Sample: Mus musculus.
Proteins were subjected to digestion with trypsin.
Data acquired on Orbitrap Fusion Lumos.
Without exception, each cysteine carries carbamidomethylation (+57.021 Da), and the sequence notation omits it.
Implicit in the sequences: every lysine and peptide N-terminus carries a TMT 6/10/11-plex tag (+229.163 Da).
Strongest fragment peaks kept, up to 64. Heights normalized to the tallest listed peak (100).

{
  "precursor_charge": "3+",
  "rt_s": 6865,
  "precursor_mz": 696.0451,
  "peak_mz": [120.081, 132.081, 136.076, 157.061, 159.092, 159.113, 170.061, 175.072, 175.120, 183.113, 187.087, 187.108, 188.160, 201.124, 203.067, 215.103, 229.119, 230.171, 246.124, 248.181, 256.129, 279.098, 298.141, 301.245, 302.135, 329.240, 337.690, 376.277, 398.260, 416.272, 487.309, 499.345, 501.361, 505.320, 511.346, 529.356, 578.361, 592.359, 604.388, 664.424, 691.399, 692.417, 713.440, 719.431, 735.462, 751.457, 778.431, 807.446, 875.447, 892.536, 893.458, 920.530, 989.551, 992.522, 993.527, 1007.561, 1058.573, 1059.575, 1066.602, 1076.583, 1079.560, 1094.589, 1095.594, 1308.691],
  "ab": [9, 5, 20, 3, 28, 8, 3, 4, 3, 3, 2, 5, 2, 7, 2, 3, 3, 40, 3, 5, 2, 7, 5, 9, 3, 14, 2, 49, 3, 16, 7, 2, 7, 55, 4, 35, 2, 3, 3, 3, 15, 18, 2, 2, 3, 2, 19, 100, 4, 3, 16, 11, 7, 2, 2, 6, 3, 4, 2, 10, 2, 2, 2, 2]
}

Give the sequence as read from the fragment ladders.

The 3+ precursor ion, m/z 696.0451, has neutral mass 2085.113 Da.

In the y series, reading runs from the C-terminus and begins at water plus a proton (19.018):
y1 376.277: +357.259 = K(+229.16)
y2 505.320: +129.043 = E
y3 691.399: +186.079 = W
y4 778.431: +87.032 = S
y5 893.458: +115.027 = D
y6 992.522: +99.064 = V
y7 1079.560: +87.038 = S
Subtract the last y ion from the whole peptide (MH+): 1006.56 = a gap of unknown composition

b ladder as read from the N-terminus, with a proton (1.007) as the base:
b1 329.240: +328.233 = V with the terminal +229.16
b2 416.272: +87.032 = S
b3 529.356: +113.084 = L/I
b4 692.417: +163.061 = Y
b5 807.446: +115.029 = D
b6 920.530: +113.084 = L/I
b7 1007.561: +87.031 = S
b8 1094.589: +87.028 = S
b10 1308.691: +214.102 = a gap that may be D + V (this step gives no order)

Match = VSLYDLSSVDSWEK, mass (calc.) = 2085.104 Da. The masses do not tell L from I, so that choice is not read from the ladders.

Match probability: 99%
Peak annotations:
136.076	imm(Y)
157.061	int(SS-H2O)
159.092	imm(W)
159.113	int(SV-CO)
175.072	int(SS)
183.113	int(SL-H2O)
187.108	int(SV)
201.124	int(SL)
203.067	int(DS)
215.103	int(VD)
229.119	int(DL)
230.171	intact tag
279.098	int(YD)
301.245	a1
302.135	int(SVD)
329.240	b1
337.690	y3-NH3 2+
376.277	y1
398.260	b2-H2O
416.272	b2
487.309	y2-H2O
501.361	a3
505.320	y2
511.346	b3-H2O
529.356	b3
664.424	a4
691.399	y3
692.417	b4
778.431	y4
807.446	b5
875.447	y5-H2O
892.536	a6
893.458	y5
920.530	b6
989.551	b7-H2O
992.522	y6
1007.561	b7
1066.602	a8
1076.583	b8-H2O
1079.560	y7
1094.589	b8
1095.594	b8 isotope
1308.691	b10